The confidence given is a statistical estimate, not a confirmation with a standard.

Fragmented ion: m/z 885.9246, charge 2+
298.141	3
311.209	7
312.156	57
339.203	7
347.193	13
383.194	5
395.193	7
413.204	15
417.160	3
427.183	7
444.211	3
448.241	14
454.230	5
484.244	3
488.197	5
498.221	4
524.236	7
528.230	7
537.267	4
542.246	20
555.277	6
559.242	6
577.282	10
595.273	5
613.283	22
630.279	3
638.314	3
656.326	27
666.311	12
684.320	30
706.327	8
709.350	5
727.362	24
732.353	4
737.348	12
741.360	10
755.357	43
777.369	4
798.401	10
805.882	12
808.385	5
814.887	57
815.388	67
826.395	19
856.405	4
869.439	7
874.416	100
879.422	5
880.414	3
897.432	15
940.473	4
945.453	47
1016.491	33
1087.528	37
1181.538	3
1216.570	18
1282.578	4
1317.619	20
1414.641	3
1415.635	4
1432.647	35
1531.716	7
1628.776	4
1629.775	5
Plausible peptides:
* AAPVDTEAAAPAEETKAE | 99%
Explained intensity: 92% | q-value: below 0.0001 | Protein: Large ribosomal subunit protein bL17 (rplQ, Q1D747) | Neutral mass: 1769.835 Da | Stretches of unproven order: K16-E18
Assigned peaks: 298.141 (PAE internal), 311.209 (a(4)), 312.156 (PVD internal), 339.203 (b(4)), 347.193 (y(3)), 383.194 (APVD internal), 413.204 (PVDT internal), 417.160 (DTEA internal), 427.183 (PAEE internal), 448.241 (y(4)), 454.230 (b(5)), 528.230 (PAEET internal), 537.267 (b(6)-H2O), 542.246 (PVDTE internal), 555.277 (b(6)), 577.282 (y(5)), 613.283 (PVDTEA internal), 656.326 (a(7)), 666.311 (b(7)-H2O), 684.320 (b(7)), 706.327 (y(6)), 727.362 (a(8)), 737.348 (b(8)-H2O), 755.357 (b(8)), 777.369 (y(7)), 798.401 (a(9)), 805.882 (y(16)-H2O(2+)), 808.385 (b(9)-H2O), 814.887 (y(16)(2+)), 815.388 (y(16)(2+) isotope), 826.395 (b(9)), 856.405 (y(8)-H2O), 869.439 (a(10)), 874.416 (y(8)), 879.422 (b(10)-H2O), 897.432 (b(10)), 945.453 (y(9)), 1016.491 (y(10)), 1087.528 (y(11)), 1216.570 (y(12)), 1317.619 (y(13)), 1414.641 (y(14)-H2O), 1415.635 (y(14)-H2O isotope), 1432.647 (y(14)), 1531.716 (y(15)), 1628.776 (y(16)), 1629.775 (y(16) isotope)

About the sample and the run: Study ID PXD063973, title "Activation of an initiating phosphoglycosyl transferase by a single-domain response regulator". Organism(s): Myxococcus xanthus DK 1622. Conditions of this sample: strain: DK1622 background; material: cells. The protease here was trypsin. Setup: Orbitrap Exploris 480, HCD.